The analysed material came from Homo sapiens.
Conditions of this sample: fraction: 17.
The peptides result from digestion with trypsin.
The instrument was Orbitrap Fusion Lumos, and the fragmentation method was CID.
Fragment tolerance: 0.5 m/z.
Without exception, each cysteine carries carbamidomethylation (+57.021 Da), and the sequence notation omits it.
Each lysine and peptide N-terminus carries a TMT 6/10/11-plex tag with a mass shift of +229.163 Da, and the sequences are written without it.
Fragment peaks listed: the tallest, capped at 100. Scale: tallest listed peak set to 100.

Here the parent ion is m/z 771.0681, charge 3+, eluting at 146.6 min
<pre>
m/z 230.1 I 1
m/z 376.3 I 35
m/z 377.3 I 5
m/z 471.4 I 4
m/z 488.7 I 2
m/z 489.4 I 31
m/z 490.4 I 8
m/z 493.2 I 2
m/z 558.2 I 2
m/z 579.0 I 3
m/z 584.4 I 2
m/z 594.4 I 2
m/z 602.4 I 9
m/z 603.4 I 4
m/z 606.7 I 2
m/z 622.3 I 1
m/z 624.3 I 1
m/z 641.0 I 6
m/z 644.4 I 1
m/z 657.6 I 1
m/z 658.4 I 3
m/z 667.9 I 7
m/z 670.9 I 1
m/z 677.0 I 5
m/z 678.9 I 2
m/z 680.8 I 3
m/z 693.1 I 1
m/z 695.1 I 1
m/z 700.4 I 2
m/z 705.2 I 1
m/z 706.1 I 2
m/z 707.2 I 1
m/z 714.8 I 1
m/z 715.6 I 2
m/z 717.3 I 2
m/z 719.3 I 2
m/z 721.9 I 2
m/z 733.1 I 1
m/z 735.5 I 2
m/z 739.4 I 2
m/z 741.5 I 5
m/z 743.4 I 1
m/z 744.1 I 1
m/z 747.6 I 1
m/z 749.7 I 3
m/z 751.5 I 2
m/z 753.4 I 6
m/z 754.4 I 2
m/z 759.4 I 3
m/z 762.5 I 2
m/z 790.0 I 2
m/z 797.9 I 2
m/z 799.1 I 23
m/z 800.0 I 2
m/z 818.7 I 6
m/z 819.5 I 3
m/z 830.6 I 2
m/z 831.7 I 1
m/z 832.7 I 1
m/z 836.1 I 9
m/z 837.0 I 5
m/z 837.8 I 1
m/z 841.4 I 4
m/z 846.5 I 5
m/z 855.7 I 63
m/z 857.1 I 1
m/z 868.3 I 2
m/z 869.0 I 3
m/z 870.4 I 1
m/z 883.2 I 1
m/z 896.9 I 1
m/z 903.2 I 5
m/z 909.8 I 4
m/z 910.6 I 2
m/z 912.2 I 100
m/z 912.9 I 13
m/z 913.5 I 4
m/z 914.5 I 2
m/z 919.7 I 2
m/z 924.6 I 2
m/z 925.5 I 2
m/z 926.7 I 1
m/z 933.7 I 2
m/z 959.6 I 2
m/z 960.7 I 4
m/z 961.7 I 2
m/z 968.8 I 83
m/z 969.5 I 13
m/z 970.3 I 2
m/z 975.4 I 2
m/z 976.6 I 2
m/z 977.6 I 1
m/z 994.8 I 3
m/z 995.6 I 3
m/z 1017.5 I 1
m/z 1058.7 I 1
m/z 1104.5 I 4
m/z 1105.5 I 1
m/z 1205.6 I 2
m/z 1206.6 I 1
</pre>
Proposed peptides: {"NENCVEETFEDLLLK": 0.90}
Theoretical neutral mass: 2310.1819 Da; Organism: Homo sapiens; Measured neutral mass: 2310.182 Da; Order taken from the database: N1-V5
Peak identities:
- 912.2: b13²⁺
- 968.8: b14²⁺
- 855.7: b12²⁺
- 376.3: y1
- 489.4: y2
- 799.1: b11²⁺
- 602.4: y3
- 490.4: y2 iso1
- 667.9: b9-H2O²⁺
- 377.3: y1 iso1
- 741.5: b10²⁺
- 677.0: b9²⁺
- 846.5: b5
- 1104.5: b7
- 471.4: y2-H2O
- 1205.6: b8
- 975.4: b6
- 715.6: y4
- 959.6: y6
- 1206.6: b8 iso1
- 1105.5: b7 iso1